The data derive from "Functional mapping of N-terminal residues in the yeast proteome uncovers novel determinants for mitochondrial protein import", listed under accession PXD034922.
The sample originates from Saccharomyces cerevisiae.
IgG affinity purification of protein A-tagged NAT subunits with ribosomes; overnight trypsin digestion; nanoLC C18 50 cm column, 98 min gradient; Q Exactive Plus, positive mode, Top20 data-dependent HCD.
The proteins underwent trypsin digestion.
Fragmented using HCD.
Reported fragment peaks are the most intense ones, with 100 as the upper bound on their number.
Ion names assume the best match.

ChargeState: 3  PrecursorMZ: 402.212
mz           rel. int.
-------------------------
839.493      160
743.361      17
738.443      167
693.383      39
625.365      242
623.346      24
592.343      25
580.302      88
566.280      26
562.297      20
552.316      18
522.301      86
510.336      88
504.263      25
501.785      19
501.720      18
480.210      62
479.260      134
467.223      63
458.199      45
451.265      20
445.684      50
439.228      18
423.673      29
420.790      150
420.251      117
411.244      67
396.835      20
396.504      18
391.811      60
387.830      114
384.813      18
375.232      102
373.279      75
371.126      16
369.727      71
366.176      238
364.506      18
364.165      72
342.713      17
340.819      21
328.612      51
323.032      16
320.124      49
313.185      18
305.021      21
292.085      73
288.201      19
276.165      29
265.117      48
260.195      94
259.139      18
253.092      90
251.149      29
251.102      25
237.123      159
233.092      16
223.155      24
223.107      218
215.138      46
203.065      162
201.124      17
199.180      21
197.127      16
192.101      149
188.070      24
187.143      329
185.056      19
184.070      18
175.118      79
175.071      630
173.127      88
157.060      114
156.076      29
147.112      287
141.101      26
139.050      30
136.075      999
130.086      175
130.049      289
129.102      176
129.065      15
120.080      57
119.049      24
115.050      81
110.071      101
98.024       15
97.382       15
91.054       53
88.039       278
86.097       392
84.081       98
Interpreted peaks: 147.112 -> y1, 260.195 -> y2, 373.279 -> y3, 187.143 -> y3^2+, 510.336 -> y4, 625.365 -> y5, 313.185 -> y5^2+, 738.443 -> y6, 369.727 -> y6^2+, 839.493 -> y7, 420.251 -> y7^2+, 501.785 -> y8^2+, 203.065 -> b2, 129.102 -> y1-H2O, 130.086 -> y1-NH3, 411.244 -> y7-H2O^2+, 185.056 -> b2-H2O, 88.039 -> a1, 175.071 -> a2, 197.127 -> int TL-H2O, 215.138 -> int TL, 223.107 -> int SY-CO, 223.155 -> int HI-CO, 233.092 -> int SY-H2O, 237.123 -> int YT-CO, 251.102 -> int SY, 251.149 -> int HI, 253.092 -> int DH, 265.117 -> int YT, 366.176 -> int LDH, 467.223 -> int TLDH, 479.260 -> int LDHI, 84.081 -> imm. K-NH3, 86.097 -> imm. L/I, 110.071 -> imm. H, 136.075 -> imm. Y
Proposed peptide: DSYTLDHIIK (prob. 99%)
Formula: C54H85N13O18; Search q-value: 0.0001; Species: Saccharomyces cerevisiae; Observed mass: 1203.614 Da